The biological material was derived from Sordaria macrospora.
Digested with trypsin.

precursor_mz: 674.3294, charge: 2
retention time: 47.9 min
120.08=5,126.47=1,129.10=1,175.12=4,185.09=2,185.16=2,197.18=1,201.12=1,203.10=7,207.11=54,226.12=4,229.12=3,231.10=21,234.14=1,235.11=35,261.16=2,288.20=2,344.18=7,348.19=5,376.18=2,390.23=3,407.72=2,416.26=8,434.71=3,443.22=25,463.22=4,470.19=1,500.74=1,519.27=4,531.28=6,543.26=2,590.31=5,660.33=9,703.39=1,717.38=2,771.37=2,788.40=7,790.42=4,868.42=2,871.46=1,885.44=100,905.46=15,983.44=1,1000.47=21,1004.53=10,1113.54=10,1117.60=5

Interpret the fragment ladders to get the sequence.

Precursor m/z 674.3294 at 2+ works out to 1346.644 Da neutral mass.

y-ion ladder, read starting at the C-terminus, from H2O plus a proton (19.018):
y1 175.12: +156.10 = R
y2 288.20: +113.08 = L/I
y3 416.26: +128.06 = Q
y4 531.28: +115.02 = D
y5 660.33: +129.05 = E
y6 788.40: +128.07 = Q
y7 885.44: +97.04 = P
y8 1000.47: +115.03 = D
y9 1113.54: +113.07 = L/I
Subtracting the last y ion from MH+: 234.11 = a gap that may be A + Y, or F + S, or H + P (this step gives no order)

From a start of one proton (1.007), the b ions read from the N-terminal end:
b2 235.11: +234.10 = a gap that may be A + Y, or F + S, or H + P (this step gives no order)
b3 348.19: +113.08 = L/I
b4 463.22: +115.03 = D

The steps fix [234.10]LDPQEDQLR, where a mass stands for residues that they leave open. L = Leu or Ile.

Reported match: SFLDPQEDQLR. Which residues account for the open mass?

234.10: SF, 234.100 by calculation
The peptide's calculated mass is 1346.647 Da.

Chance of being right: 99%
Fragment ions:
mz,ion
120.08,immonium F
175.12,y1
201.12,LD-CO internal
207.11,a2
226.12,PQ internal
229.12,LD internal
235.11,b2
261.16,FL internal
288.20,y2
348.19,b3
376.18,FLD internal
416.26,y3
434.71,y7-NH3^2
443.22,y7^2
463.22,b4
470.19,DPQE internal
500.74,y8^2
531.28,y4
660.33,y5
771.37,y6-NH3
788.40,y6
868.42,y7-NH3
885.44,y7
983.44,y8-NH3
1000.47,y8
1113.54,y9
Apparently also in the isolation window: TEIVDSIAEGVSK/2 at m/z 674.35, with b2 231.10, y2 234.14, b3 344.18, y4 390.23, y5 519.27, y6 590.31, y7 703.39, y9 905.46, y10 1004.53